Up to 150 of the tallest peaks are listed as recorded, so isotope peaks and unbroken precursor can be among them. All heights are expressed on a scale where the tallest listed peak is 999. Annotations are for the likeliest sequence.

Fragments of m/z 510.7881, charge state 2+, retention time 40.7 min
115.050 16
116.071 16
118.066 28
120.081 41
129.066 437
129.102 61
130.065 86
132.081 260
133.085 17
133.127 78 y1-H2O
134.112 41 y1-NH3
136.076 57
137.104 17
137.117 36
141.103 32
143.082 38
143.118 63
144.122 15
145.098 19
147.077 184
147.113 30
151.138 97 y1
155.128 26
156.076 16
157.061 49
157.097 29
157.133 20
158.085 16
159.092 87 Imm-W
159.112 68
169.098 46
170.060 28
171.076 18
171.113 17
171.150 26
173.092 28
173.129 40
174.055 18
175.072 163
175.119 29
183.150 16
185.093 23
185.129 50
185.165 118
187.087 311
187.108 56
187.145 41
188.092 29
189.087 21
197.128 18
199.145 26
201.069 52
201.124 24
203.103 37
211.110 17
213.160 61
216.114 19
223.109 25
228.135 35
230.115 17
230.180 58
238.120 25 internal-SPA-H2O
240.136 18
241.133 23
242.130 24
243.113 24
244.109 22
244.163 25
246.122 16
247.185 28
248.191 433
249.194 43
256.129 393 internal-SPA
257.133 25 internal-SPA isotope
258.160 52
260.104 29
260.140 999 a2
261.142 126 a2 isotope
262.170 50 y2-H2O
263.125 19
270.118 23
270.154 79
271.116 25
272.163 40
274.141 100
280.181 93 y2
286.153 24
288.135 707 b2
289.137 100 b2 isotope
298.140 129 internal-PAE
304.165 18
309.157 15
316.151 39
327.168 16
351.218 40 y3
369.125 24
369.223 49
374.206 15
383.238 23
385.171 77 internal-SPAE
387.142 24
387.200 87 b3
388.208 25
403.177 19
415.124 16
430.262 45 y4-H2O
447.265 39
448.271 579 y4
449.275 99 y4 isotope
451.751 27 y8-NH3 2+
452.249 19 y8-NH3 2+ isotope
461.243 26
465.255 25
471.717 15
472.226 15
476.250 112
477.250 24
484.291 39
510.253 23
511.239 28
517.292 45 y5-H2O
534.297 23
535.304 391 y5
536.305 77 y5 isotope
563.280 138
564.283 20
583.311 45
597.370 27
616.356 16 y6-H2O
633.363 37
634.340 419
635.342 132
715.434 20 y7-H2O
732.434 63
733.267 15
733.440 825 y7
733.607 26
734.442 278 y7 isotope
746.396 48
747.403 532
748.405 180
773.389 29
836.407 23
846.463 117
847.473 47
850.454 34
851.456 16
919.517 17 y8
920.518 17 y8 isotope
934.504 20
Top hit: TWVVSPAEK(+4)
Probability correct: 99%
Matched intensity: 45%; Bond coverage: 8 of 8; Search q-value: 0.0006

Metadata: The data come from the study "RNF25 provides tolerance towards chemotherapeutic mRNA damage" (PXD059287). The origin of the sample is Homo sapiens. Recorded for this sample: strain: HAP1; material: cells; dose: 5 µM; time: 4 hours; extract: diGly (ubiquitin remnant) peptide enrichment. The peptides result from digestion with trypsin. Spectra were recorded on Q Exactive Plus using HCD fragmentation.